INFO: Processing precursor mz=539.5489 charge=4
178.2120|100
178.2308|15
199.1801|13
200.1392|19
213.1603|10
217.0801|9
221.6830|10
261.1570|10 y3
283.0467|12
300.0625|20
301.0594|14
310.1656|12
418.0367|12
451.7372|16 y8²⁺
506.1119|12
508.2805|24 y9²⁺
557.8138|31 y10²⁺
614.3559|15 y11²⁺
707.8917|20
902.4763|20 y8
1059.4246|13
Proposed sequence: EGLK(+114.04)VTDAIVLLDREQGGK
Conf.: probable
Modifications: a diglycine remnant of ubiquitin on K4
Elemental formula: C92H159N27O32
Error: +0.9 ppm
Matched intensity: 29%
Cleavages seen: 5 of 18
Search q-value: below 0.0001
Protein's organism: Homo sapiens
Observed mass: 2154.166 Da
Stretches of unproven order: E1-A8, L12-Q16, G17-K19

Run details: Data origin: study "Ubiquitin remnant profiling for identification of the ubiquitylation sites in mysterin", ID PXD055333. Organism: Homo sapiens. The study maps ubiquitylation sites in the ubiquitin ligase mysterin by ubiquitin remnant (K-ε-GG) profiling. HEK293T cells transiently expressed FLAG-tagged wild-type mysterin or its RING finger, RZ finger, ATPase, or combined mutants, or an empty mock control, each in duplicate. Proteins were digested with trypsin. Precursors were fragmented using HCD; instrument: Orbitrap Fusion Lumos.